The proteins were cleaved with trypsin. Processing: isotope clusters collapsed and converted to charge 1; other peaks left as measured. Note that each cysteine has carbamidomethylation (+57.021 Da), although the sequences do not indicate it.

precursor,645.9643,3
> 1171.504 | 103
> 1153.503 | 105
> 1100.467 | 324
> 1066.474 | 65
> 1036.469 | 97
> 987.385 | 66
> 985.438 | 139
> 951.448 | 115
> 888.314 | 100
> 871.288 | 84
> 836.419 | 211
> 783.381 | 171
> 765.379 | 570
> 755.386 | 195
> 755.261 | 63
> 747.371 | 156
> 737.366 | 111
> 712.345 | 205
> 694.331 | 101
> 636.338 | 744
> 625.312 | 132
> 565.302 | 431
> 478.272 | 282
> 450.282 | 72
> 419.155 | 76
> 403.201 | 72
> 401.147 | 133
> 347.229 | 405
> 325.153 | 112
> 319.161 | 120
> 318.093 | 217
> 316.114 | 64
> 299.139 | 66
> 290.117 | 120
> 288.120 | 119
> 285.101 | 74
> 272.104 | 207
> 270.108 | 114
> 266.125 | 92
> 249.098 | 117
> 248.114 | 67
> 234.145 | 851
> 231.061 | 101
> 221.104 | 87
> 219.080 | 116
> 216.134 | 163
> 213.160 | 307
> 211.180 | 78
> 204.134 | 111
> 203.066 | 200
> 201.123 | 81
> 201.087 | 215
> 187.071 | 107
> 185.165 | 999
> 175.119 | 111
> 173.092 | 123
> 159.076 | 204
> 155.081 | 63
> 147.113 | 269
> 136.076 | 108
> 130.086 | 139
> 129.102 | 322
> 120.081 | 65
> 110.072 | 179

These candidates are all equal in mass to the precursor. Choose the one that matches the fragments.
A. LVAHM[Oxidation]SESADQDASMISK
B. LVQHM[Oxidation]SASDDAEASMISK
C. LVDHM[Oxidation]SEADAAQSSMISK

B; LVQHM[Oxidation]SASDDAEASMISK. Matched b and y ions: 7 for A, 18 for B and 6 for C.

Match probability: 99%
Assignments: a2 = 185.165 | y2 = 234.145 | y6 = 636.338 | y7 = 765.379 | y5 = 565.302 | y3 = 347.229 | b10 = 1100.467 | y1-H2O = 129.102 | b2 = 213.160 | b4 = 478.272 | y1 = 147.113 | internal SDD = 318.093 | internal AE = 201.087 | y8 = 836.419 | internal ASM-H2O = 272.104 | b6 = 712.345 | internal SA = 159.076 | internal SD = 203.066 | a7 = 755.386 | imm(H) = 110.072 | b7 = 783.381 | y2-H2O = 216.134 | y7-H2O = 747.371 | y1-NH3 = 130.086 | b9 = 985.438 | b5 = 625.312 | internal AE-CO = 173.092 | internal ASM = 290.117 | internal EAS = 288.120 | internal SM = 219.080 | y9 = 951.448 | internal EAS-H2O = 270.108 | internal DA = 187.071 | y11 = 1153.503 | b11 = 1171.504 | b6-H2O = 694.331 | internal DD = 231.061 | b10-CH4SO = 1036.469 | internal QH = 266.125 | internal IS = 201.123 | internal HM[Oxidation] = 285.101 | internal ASMI = 403.201 | a4 = 450.282 | y10 = 1066.474 | internal DAE = 316.114